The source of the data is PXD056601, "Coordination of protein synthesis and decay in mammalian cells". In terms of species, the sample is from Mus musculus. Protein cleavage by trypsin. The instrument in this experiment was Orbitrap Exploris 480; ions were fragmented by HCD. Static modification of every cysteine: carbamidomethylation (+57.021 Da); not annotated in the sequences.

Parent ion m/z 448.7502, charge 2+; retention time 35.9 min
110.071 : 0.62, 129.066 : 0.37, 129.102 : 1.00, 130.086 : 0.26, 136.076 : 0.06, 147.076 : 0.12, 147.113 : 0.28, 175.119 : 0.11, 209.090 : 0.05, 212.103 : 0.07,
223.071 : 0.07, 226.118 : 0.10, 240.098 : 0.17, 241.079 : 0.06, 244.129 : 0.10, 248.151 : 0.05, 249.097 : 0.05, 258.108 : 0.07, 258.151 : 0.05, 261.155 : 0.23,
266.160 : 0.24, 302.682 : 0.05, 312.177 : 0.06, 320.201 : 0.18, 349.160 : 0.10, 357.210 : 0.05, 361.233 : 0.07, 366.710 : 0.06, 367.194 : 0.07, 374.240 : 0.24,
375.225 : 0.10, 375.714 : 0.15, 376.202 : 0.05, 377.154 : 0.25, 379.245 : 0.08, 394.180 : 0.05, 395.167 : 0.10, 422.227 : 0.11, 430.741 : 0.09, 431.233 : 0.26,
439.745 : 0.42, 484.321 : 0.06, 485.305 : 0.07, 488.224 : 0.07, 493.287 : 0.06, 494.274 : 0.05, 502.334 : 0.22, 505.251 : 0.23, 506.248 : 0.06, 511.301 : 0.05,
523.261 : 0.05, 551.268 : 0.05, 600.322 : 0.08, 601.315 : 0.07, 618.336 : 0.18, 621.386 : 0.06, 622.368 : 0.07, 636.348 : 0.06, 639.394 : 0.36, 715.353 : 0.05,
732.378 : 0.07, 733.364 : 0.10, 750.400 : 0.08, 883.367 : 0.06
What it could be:
  EQHKLNK	confident
Molecular formula: C38H65N13O12 | Monoisotopic mass: 895.4876 Da | Bond coverage: 5 of 6 | Specificity: one end was not made by the enzyme | Residues whose order the peaks leave open: E1-Q2
Peak identities:
110.071	imm. H
129.102	y1-H2O
130.086	y1-NH3
147.113	y1
240.098	b2-H2O
241.079	b2-NH3
244.129	y2-NH3
258.108	b2
261.155	y2
266.160	internal-HK
320.201	y5 2+
357.210	y3-NH3
374.240	y3
375.714	y6-NH3 2+
377.154	b3-H2O
379.245	internal-HKL
395.167	b3
439.745	parent-H2O 2+
484.321	y4-H2O
485.305	y4-NH3
493.287	internal-HKLN
502.334	y4
505.251	b4-H2O
523.261	b4
618.336	b5-H2O
622.368	y5-NH3
636.348	b5
639.394	y5
732.378	b6-H2O
733.364	b6-NH3